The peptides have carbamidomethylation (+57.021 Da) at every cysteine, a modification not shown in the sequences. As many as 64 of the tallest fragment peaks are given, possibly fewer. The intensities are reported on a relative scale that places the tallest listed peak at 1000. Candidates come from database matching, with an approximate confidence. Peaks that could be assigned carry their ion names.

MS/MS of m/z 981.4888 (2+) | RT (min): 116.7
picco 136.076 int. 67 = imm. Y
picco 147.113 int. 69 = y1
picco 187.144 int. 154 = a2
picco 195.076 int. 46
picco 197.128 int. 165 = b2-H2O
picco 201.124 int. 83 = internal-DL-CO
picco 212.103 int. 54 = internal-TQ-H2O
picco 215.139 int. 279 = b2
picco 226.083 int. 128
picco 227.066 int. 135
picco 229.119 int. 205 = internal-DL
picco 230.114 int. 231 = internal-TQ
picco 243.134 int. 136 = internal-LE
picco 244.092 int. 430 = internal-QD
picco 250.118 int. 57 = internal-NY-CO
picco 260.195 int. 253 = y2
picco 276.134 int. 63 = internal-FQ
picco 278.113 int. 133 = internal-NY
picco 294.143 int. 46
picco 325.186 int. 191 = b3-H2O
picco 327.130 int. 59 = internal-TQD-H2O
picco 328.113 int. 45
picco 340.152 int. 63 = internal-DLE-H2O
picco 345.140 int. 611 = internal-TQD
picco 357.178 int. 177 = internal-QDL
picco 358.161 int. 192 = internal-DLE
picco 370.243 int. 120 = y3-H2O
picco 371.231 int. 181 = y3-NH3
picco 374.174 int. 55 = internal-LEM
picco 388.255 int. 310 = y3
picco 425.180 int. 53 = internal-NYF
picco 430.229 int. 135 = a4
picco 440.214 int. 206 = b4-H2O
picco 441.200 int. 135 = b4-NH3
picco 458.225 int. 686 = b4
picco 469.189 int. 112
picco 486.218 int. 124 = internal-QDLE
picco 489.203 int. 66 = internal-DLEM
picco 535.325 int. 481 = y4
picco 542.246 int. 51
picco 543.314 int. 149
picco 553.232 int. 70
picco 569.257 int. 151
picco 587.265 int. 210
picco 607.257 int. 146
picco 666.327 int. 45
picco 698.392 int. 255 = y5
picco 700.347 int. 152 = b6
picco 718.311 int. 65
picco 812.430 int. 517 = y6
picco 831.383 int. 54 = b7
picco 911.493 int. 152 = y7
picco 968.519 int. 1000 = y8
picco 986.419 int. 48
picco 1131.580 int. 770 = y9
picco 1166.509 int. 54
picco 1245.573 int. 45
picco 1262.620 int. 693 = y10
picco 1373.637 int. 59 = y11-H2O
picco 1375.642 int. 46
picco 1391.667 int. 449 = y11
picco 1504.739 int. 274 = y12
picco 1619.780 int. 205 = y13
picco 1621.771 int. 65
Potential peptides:
1) ITQDLEMYGVNYFQIK, very strong, 99%
Formula: C90H136N20O27S | Calculated mass: 1960.9605 Da | Precursor error: +1.3 ppm | Bond coverage: 14 of 15 | Precursor neutral mass: 1960.963 Da

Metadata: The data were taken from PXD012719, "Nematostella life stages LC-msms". The sample was obtained from Nematostella vectensis. Cleaved with trypsin. Instrument: Q Exactive (fragmentation by HCD).